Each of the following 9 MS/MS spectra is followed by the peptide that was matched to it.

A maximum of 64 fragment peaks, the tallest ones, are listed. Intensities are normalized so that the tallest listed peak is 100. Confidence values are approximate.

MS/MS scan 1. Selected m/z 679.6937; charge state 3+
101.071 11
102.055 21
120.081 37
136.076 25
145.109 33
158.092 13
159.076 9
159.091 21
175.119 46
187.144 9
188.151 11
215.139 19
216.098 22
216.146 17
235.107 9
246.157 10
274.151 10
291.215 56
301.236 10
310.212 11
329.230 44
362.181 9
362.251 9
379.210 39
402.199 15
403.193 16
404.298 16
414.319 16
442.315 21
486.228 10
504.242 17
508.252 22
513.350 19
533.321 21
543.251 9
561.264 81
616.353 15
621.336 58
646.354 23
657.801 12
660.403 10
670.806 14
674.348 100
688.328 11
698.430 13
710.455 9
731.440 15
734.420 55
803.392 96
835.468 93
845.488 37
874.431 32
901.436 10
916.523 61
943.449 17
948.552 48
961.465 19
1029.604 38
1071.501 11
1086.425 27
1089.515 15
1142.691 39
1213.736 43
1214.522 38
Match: [iTRAQ4plex]-EETGIEASQLTIIEGFR - 0.99
Modified residues: an iTRAQ 4-plex tag on the N-terminus
Matched intensity: 59%
Bond coverage: 15 of 16
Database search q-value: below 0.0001
Species: Mus musculus
Matched peaks:
175.12  y1 +R
379.21  y3 +GF
508.25  y4 +E
621.34  y5 +I
734.42  y6 +I
835.47  y7 +T
948.55  y8 +L
274.15  b1 +[iTRAQ4plex]-E
403.19  b2 +E
504.24  b3 +T
561.26  b4 +G
674.35  b5 +I
803.39  b6 +E
874.43  b7 +A
961.47  b8 +S
1089.52  b9 +Q
158.09  y1-NH3
362.18  y3-NH3
486.23  b3-H2O
543.25  b4-H2O
943.45  b8-H2O
1071.50  b9-H2O
246.16  a1
646.35  a5
159.08  int. TG
187.14  int. LT-CO
215.14  int. LT
216.10  int. SQ
101.07  imm Q
102.06  imm E
120.08  imm F
145.11  cleaved tag

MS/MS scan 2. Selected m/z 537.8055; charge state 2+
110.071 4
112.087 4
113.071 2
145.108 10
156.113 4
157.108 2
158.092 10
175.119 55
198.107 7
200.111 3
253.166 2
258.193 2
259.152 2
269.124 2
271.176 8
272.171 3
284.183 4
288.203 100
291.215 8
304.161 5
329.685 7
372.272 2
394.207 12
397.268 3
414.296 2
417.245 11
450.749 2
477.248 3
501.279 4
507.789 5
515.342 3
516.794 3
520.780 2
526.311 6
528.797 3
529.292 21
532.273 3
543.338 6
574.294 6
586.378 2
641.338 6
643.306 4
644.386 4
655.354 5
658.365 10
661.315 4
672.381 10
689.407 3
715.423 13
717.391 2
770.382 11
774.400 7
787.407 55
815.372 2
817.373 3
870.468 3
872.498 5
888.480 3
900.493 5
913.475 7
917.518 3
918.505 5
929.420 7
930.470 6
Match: [iTRAQ4plex]-RLEEDLR - 0.99
Modified residues: an iTRAQ 4-plex tag on the N-terminus
Matched intensity: 68%
Bond coverage: 6 of 6
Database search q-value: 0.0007
Species: Mus musculus
Matched peaks:
175.12  y1 +R
288.20  y2 +L
532.27  y4 +ED
661.32  y5 +E
774.40  y6 +L
414.30  b2 +[iTRAQ4plex]-RL
543.34  b3 +E
672.38  b4 +E
787.41  b5 +D
394.21  b5++
900.49  b6 +L
450.75  b6++
157.11  y1-H2O
158.09  y1-NH3
271.18  y2-NH3
643.31  y5-H2O
397.27  b2-NH3
526.31  b3-NH3
655.35  b4-NH3
770.38  b5-NH3
515.34  a3
644.39  a4
872.50  a6
528.80  precursor-H2O++
529.29  precursor-NH3++
112.09  imm R-NH3
145.11  cleaved tag

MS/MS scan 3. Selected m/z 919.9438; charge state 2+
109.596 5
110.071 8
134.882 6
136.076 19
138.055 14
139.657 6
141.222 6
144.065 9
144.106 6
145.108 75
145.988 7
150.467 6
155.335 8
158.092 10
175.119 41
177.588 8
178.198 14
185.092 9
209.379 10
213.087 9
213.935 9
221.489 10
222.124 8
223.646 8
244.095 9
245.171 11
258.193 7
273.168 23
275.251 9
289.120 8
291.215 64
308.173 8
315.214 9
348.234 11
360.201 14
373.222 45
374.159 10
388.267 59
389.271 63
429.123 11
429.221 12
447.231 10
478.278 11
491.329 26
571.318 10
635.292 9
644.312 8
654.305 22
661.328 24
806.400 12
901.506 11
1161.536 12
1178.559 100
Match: [iTRAQ4plex]-QSSVDPGIQEGMFGSR - 0.90
Modified residues: an iTRAQ 4-plex tag on the N-terminus
Matched intensity: 39%
Bond coverage: 6 of 15
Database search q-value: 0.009
Species: Mus musculus
Matched peaks:
175.12  y1 +R
654.31  y6
1178.56  y11
273.17  b1 +[iTRAQ4plex]-Q
360.20  b2 +S
447.23  b3 +S
661.33  b5 +VD
158.09  y1-NH3
1161.54  y11-NH3
429.22  b3-H2O
644.31  b5-NH3
245.17  a1
145.11  cleaved tag

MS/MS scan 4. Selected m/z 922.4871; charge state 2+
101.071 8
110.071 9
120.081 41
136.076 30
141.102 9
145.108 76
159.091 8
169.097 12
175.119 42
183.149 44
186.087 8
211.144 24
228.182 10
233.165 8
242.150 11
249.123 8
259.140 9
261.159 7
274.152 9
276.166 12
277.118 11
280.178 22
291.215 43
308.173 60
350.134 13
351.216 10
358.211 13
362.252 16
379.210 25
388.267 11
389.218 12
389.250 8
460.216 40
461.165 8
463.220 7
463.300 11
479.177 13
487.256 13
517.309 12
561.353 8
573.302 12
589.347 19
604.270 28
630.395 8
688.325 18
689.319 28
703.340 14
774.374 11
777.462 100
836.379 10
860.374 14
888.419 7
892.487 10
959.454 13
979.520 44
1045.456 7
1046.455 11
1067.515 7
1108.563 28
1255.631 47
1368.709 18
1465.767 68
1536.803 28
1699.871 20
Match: [iTRAQ4plex]-YAPIFESDFIQITR - 0.99
Modified residues: an iTRAQ 4-plex tag on the N-terminus
Matched intensity: 72%
Bond coverage: 13 of 13
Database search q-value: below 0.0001
Species: Mus musculus
Matched peaks:
175.12  y1 +R
276.17  y2 +T
389.25  y3 +I
517.31  y4 +Q
630.40  y5 +I
777.46  y6 +F
892.49  y7 +D
979.52  y8 +S
1108.56  y9 +E
1255.63  y10 +F
1368.71  y11 +I
1465.77  y12 +P
1536.80  y13 +A
308.17  b1 +[iTRAQ4plex]-Y
379.21  b2 +A
589.35  b4 +PI
1067.52  b8
259.14  y2-NH3
280.18  a1
351.22  a2
561.35  a4
141.10  int. AP-CO
169.10  int. AP
183.15  int. PI-CO
211.14  int. PI
233.17  int. IF-CO
242.15  int. IQ
249.12  int. FE-CO
261.16  int. IF
277.12  int. FE
350.13  int. SDF
358.21  int. PIF
389.22  int. FIQ
463.22  int. SDFI
479.18  int. FESD
487.26  int. PIFE
101.07  imm Q
120.08  imm F
136.08  imm Y
145.11  cleaved tag

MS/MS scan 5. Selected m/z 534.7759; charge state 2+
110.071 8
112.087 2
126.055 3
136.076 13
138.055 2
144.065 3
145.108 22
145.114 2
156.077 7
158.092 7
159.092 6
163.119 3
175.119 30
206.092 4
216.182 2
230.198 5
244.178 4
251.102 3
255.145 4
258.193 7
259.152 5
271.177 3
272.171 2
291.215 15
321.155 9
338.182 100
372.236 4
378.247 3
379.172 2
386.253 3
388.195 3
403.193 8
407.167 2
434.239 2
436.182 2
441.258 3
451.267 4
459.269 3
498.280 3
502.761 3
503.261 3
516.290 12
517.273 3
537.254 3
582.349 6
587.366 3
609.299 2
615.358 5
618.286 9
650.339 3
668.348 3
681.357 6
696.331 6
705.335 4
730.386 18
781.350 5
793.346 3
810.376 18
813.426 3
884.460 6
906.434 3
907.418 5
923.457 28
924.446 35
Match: [iTRAQ4plex]-NETEYLR - 0.95
Modified residues: an iTRAQ 4-plex tag on the N-terminus
Matched intensity: 22%
Bond coverage: 5 of 6
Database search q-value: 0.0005
Species: Mus musculus
Matched peaks:
175.12  y1 +R
451.27  y3 +YL
681.36  y5 +TE
259.15  b1 +[iTRAQ4plex]-N
388.20  b2 +E
618.29  b4 +TE
781.35  b5 +Y
158.09  y1-NH3
271.18  y2-NH3
434.24  y3-NH3
112.09  imm R-NH3
136.08  imm Y
145.11  cleaved tag

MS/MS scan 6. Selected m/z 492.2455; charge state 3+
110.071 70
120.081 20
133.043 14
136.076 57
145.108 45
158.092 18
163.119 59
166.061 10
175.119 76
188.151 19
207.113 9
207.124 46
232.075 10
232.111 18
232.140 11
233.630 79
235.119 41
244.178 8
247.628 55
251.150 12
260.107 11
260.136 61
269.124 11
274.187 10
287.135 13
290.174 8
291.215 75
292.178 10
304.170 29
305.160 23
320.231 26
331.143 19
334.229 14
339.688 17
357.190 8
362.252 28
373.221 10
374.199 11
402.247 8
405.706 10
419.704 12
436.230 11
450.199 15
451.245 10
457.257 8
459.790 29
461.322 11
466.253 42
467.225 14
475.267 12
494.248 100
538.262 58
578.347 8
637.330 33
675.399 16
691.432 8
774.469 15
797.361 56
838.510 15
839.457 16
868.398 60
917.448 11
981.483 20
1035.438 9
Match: [iTRAQ4plex]-DPHLAC[Carbamidomethyl]VAYER - 0.99
Modified residues: an iTRAQ 4-plex tag on the N-terminus and carbamidomethylation on C6
Matched intensity: 62%
Bond coverage: 9 of 10
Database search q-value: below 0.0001
Matched peaks:
175.12  y1 +R
467.23  y3 +YE
538.26  y4 +A
637.33  y5 +V
797.36  y6 +C[Carbamidomethyl]
868.40  y7 +A
981.48  y8 +L
260.14  b1 +[iTRAQ4plex]-D
357.19  b2 +P
494.25  b3 +H
247.63  b3++
304.17  b4++ +L
339.69  b5++ +A
419.70  b6++ +C[Carbamidomethyl]
158.09  y1-NH3
287.14  y2-NH3
450.20  y3-NH3
232.14  a1
466.25  a3
207.12  int. PH-CO
232.08  int. AC[Carbamidomethyl]
232.11  int. C[Carbamidomethyl]V-CO
235.12  int. PH
251.15  int. HL
260.11  int. C[Carbamidomethyl]V
331.14  int. AC[Carbamidomethyl]V
110.07  imm H
133.04  imm C(cam)
136.08  imm Y
145.11  cleaved tag

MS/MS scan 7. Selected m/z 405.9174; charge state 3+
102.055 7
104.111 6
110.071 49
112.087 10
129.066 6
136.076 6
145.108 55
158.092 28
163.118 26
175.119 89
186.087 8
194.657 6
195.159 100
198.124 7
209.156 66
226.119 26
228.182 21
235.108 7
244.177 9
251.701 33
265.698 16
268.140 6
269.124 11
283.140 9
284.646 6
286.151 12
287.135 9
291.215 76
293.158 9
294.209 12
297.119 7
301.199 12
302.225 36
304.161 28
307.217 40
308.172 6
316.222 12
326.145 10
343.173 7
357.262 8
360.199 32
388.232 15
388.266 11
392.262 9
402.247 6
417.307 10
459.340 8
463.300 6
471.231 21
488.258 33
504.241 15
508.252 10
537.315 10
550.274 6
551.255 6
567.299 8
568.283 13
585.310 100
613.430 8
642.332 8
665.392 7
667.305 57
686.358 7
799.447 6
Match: [iTRAQ4plex]-K[iTRAQ4plex]LTPQGQR - 0.99
Modified residues: an iTRAQ 4-plex tag on the N-terminus and an iTRAQ 4-plex tag on K1
Matched intensity: 45%
Bond coverage: 6 of 7
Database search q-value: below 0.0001
Species: Mus musculus
Matched peaks:
175.12  y1 +R
360.20  y3 +GQ
488.26  y4 +Q
585.31  y5 +P
293.16  y5++
686.36  y6 +T
799.45  y7 +L
417.31  b1 +[iTRAQ4plex]-K[iTRAQ4plex]
209.16  b1++
265.70  b2++ +L
316.22  b3++ +T
158.09  y1-NH3
286.15  y2-NH3
343.17  y3-NH3
471.23  y4-NH3
568.28  y5-NH3
284.65  y5-NH3++
613.43  b3-H2O
307.22  b3-H2O++
283.14  int. PQG
112.09  imm R-NH3
145.11  cleaved tag

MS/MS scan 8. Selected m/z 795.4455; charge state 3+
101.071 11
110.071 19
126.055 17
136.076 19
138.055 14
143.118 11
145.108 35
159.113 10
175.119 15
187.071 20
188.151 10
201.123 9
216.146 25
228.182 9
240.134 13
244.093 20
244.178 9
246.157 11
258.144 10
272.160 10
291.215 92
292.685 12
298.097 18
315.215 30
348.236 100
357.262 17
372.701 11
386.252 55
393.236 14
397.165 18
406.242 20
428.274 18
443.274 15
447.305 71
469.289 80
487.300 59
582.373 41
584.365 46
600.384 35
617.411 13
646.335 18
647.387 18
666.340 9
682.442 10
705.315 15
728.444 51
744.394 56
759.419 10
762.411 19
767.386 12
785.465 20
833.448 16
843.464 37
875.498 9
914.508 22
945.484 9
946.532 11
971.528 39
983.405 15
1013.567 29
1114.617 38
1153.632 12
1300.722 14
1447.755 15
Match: [iTRAQ4plex]-AVATLQGEGLSVTGIVC[Carbamidomethyl]HVGK[iTRAQ4plex] - 0.99
Modified residues: an iTRAQ 4-plex tag on the N-terminus, carbamidomethylation on C17 and an iTRAQ 4-plex tag on K21
Matched intensity: 75%
Bond coverage: 18 of 20
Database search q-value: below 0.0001
Species: Mus musculus
Matched peaks:
291.22  y1 +K[iTRAQ4plex]
348.24  y2 +G
447.31  y3 +V
584.37  y4 +H
292.69  y4++
744.39  y5 +C[Carbamidomethyl]
372.70  y5++
843.46  y6 +V
1013.57  y8 +GI
1114.62  y9 +T
1300.72  y11 +SV
216.15  b1 +[iTRAQ4plex]-A
315.22  b2 +V
386.25  b3 +A
487.30  b4 +T
600.38  b5 +L
728.44  b6 +Q
785.47  b7 +G
914.51  b8 +E
971.53  b9 +G
469.29  b4-H2O
582.37  b5-H2O
1153.63  b11-H2O
188.15  a1
187.07  int. GE
201.12  int. LS
240.13  int. GLS-H2O
244.09  int. GEG
258.14  int. GLS
272.16  int. VAT
298.10  int. C[Carbamidomethyl]H
397.17  int. VC[Carbamidomethyl]H
101.07  imm Q
110.07  imm H
145.11  cleaved tag

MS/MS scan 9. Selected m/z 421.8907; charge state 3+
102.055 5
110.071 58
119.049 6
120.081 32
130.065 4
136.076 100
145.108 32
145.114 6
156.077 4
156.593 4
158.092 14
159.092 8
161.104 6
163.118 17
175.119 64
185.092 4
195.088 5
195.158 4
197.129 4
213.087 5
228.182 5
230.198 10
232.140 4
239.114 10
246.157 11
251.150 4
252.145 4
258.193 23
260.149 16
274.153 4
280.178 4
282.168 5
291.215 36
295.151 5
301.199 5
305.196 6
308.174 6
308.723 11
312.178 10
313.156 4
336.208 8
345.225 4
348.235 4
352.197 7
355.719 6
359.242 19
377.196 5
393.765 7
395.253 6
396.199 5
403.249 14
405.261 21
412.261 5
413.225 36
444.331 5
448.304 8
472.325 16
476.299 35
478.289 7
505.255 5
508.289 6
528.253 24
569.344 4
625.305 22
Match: [iTRAQ4plex]-LFAYPDTHR - 0.99
Modified residues: an iTRAQ 4-plex tag on the N-terminus
Matched intensity: 62%
Bond coverage: 8 of 8
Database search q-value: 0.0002
Matched peaks:
175.12  y1 +R
312.18  y2 +H
156.59  y2++
413.23  y3 +T
528.25  y4 +D
625.31  y5 +P
313.16  y5++
258.19  b1 +[iTRAQ4plex]-L
405.26  b2 +F
476.30  b3 +A
158.09  y1-NH3
295.15  y2-NH3
396.20  y3-NH3
230.20  a1
448.30  a3
185.09  int. PD-CO
213.09  int. PD
239.11  int. TH
110.07  imm H
120.08  imm F
136.08  imm Y
145.11  cleaved tag

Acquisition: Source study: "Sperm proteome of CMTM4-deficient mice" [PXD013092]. The material is from Mus musculus. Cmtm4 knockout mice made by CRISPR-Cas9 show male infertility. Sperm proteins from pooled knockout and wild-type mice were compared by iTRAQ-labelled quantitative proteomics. Experimental condition: material: sperm; itraq mix: Cmtm4 knockout and wild type. Proteolysis was carried out with trypsin. Acquired on Q Exactive.